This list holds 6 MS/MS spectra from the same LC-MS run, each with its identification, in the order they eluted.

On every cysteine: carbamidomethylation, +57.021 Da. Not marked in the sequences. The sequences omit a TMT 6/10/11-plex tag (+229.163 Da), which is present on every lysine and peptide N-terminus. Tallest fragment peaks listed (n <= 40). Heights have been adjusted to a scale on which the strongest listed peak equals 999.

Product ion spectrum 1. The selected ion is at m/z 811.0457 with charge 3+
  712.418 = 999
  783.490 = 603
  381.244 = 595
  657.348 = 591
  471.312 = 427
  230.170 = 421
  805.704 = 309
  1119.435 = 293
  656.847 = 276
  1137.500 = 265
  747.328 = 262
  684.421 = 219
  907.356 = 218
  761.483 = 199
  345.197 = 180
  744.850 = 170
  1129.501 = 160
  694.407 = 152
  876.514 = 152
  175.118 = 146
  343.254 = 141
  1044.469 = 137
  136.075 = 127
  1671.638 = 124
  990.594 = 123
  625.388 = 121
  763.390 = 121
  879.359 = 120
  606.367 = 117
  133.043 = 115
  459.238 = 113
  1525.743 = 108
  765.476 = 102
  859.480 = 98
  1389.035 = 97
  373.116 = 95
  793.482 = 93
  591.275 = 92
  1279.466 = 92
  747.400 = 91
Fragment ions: 175.118 is y1 | 761.483 is y5 | 381.244 is y5^2 | 876.514 is y6 | 656.847 is y9^2 | 345.197 is b1 | 459.238 is b2 | 747.328 is b4 | 907.356 is b5 | 1119.435 is b7 | 1279.466 is b8 | 859.480 is y6-NH3 | 591.275 is a3 | 879.359 is a5 | 373.116 is internal CPD | 133.043 is imm(C(cam)) | 136.075 is imm(Y) | 230.170 is cleaved tag
Suggested sequence: DNCQCPDCYLDSAKAR
How sure: confident
Not ruled out: n/a

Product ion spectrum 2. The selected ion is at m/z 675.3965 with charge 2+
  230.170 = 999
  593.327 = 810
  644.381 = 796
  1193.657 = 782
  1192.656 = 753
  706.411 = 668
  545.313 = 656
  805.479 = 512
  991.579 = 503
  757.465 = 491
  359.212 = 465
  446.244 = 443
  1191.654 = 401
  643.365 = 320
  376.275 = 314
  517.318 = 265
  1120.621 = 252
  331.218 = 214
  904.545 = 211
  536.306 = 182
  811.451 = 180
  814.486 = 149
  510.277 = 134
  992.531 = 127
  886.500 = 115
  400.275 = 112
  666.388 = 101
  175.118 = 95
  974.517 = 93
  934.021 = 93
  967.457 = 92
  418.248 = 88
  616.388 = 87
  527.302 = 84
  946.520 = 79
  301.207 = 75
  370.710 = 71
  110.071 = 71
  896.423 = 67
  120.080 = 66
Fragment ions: 376.275 is y1 | 536.306 is y2 | 593.327 is y3 | 706.411 is y4 | 805.479 is y5 | 904.545 is y6 | 991.579 is y7 | 359.212 is b1 | 446.244 is b2 | 545.313 is b3 | 644.381 is b4 | 757.465 is b5 | 814.486 is b6 | 974.517 is b7 | 527.302 is b3-H2O | 331.218 is a1 | 418.248 is a2 | 517.318 is a3 | 616.388 is a4 | 946.520 is a7 | 666.388 is p-H2O^2 | 230.170 is cleaved tag
Suggested sequence: ESVVLGCK
How sure: confident
Not ruled out: n/a

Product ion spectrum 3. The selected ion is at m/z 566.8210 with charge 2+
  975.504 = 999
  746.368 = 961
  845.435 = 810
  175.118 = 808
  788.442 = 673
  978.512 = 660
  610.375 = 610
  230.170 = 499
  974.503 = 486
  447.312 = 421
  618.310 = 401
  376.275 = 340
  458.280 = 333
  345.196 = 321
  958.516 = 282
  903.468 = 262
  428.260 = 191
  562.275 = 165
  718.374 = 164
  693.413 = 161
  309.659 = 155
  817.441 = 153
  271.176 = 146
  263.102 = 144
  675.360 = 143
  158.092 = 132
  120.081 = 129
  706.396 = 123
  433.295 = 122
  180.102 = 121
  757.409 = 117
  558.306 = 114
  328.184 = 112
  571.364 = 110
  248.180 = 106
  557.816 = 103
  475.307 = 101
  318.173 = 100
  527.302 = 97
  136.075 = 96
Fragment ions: 175.118 is y1 | 675.360 is y5 | 788.442 is y6 | 345.196 is b1 | 458.280 is b2 | 618.310 is b3 | 746.368 is b4 | 845.435 is b5 | 958.516 is b6 | 158.092 is y1-NH3 | 271.176 is y2-NH3 | 718.374 is a4 | 817.441 is a5 | 557.816 is p-H2O^2 | 558.306 is p-NH3^2 | 230.170 is cleaved tag
Suggested sequence: DLCQVLR
How sure: confident
Not ruled out: n/a

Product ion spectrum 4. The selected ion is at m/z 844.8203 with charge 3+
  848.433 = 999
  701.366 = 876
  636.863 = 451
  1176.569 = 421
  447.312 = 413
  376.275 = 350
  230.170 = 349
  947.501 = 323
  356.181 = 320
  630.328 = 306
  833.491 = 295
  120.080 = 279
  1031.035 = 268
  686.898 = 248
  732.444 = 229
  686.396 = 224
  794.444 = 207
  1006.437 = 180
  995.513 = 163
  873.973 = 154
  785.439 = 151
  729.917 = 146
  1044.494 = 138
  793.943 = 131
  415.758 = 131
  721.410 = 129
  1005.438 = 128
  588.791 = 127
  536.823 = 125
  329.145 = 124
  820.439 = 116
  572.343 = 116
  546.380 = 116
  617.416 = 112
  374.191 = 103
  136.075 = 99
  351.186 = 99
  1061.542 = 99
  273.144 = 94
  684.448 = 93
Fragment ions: 376.275 is y1 | 447.312 is y2 | 546.380 is y3 | 732.444 is y5 | 833.491 is y6 | 415.758 is b3^2 | 536.823 is b5^2 | 572.343 is b6^2 | 636.863 is b7^2 | 686.396 is b8^2 | 729.917 is b9^2 | 793.943 is b10^2 | 230.170 is cleaved tag | 686.898 is b8^2 isotope | 794.444 is b10^2 isotope
Suggested sequence: KQDLEAEVSQLTGEVAK
How sure: confident
Not ruled out: n/a

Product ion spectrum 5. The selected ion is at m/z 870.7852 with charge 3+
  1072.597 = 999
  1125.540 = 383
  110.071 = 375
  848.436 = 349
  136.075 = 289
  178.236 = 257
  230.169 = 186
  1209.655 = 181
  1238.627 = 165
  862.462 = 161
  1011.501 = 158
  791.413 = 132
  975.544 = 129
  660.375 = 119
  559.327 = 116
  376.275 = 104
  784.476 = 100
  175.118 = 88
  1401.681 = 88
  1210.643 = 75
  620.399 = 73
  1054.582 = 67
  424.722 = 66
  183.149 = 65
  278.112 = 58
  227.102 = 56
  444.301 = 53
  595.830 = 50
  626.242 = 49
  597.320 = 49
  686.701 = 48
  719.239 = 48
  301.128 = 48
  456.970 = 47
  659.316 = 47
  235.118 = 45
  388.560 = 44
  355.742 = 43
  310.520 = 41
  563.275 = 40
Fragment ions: 175.118 is y1 | 862.462 is y8 | 975.544 is y9 | 1072.597 is y10 | 1209.655 is y11 | 444.301 is b2 | 559.327 is b3 | 660.375 is b4 | 791.413 is b5 | 848.436 is b6 | 1011.501 is b7 | 1125.540 is b8 | 1238.627 is b9 | 1401.681 is b10 | 1054.582 is y10-H2O | 235.118 is internal HP | 278.112 is internal YN | 301.128 is internal YH | 597.320 is internal PLGSEL | 110.071 is imm(H) | 136.075 is imm(Y) | 230.169 is cleaved tag
Suggested sequence: TLDTMGYNLYHPLGSELTSIR
How sure: confident
Not ruled out: n/a

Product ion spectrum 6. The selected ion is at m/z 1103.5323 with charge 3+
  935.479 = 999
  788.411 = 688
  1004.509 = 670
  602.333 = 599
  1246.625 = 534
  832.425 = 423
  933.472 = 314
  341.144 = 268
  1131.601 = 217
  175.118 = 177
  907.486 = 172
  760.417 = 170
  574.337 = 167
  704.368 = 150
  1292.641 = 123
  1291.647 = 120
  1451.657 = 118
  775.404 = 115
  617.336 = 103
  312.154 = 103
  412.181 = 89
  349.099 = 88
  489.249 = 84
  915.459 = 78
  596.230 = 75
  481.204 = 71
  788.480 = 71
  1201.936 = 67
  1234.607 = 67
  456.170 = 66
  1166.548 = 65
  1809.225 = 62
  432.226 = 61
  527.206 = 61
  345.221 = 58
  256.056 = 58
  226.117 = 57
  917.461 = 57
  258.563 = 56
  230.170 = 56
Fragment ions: 175.118 is y1 | 345.221 is y3 | 617.336 is y6 | 704.368 is y7 | 775.404 is y8 | 832.425 is y9 | 933.472 is y10 | 1004.509 is y11 | 1234.607 is y13 | 1291.647 is y14 | 1451.657 is y15 | 432.226 is b2 | 489.249 is b3 | 602.333 is b4 | 788.411 is b5 | 935.479 is b6 | 1131.601 is b8 | 1246.625 is b9 | 915.459 is y10-H2O | 917.461 is b6-H2O | 574.337 is a4 | 760.417 is a5 | 907.486 is a6 | 226.117 is internal PGA | 312.154 is internal PVD | 341.144 is internal DPGA | 349.099 is internal CGM | 412.181 is internal PGADA | 230.170 is cleaved tag | 1292.641 is y14 isotope
Suggested sequence: DSGLWFPVDPGADASLCGMVATGASGTNAVR
How sure: confident
Not ruled out: n/a

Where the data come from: Biological source: Felis catus. Sample conditions: material: kidney cortex. For digestion, trypsin was used. The instrument in this experiment was Orbitrap Fusion Lumos.